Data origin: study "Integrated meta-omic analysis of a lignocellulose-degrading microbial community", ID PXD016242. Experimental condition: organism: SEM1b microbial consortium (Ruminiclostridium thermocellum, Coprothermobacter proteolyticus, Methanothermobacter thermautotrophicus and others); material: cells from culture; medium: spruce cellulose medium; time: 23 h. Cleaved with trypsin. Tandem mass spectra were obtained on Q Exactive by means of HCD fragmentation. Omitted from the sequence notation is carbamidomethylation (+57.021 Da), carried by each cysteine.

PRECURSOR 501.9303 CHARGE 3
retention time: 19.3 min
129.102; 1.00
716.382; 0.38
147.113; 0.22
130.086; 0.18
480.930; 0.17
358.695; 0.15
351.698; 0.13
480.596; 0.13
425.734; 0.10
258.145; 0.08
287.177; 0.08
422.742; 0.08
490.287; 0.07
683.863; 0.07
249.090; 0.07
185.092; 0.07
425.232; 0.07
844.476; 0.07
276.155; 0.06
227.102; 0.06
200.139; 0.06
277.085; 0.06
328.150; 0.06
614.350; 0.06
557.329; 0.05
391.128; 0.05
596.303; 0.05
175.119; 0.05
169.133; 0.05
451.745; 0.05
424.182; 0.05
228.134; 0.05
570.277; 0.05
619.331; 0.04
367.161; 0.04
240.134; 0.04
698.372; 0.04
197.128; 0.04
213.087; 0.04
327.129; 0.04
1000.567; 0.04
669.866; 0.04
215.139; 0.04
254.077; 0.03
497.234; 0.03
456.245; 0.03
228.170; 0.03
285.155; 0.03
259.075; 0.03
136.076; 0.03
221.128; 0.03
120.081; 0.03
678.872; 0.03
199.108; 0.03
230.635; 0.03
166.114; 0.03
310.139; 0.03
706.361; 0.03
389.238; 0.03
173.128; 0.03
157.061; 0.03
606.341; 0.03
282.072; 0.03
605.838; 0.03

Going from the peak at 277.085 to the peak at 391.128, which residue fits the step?
With a residue mass of 114.043, asparagine (N) matches the gap of 114.043.

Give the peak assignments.
147.113 (y1 +K), 276.155 (y2 +E), 389.238 (y3 +L), 490.287 (y4 +T), 619.331 (y5 +E), 716.382 (y6 +P), 358.695 (y6++), 844.476 (y7 +K), 422.742 (y7++), 1000.567 (y9 +GV), 557.329 (y10++ +L), 614.350 (y11++ +N), 678.872 (y12++ +E), 277.085 (b2 +M[+15.9949]E), 391.128 (b3 +N), 129.102 (y1-H2O), 130.086 (y1-NH3), 258.145 (y2-H2O), 698.372 (y6-H2O), 605.838 (y11-NH3++), 669.866 (y12-H2O++), 213.087 (b2-CH4SO), 259.075 (b2-H2O), 327.129 (b3-CH4SO), 497.234 (b5-CH4SO), 596.303 (b6-CH4SO), 249.090 (a2), 480.596 (p-CH4SO+++), 285.155 (int(NLG)), 310.139 (int(PET-H2O)), 328.150 (int(PET)), 456.245 (int(KPET)), 570.277 (int(PETLE)), 480.930 (p-CH4SO+++ isotope), 606.341 (y11-NH3++ isotope)

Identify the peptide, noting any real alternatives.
{"M[+15.9949]ENLGVKPETLEK": "99%"}

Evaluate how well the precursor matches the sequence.
From the calculated m/z, 501.9290, an error of +2.7 ppm follows.

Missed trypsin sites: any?
Zero.

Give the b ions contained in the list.
b2 and b3.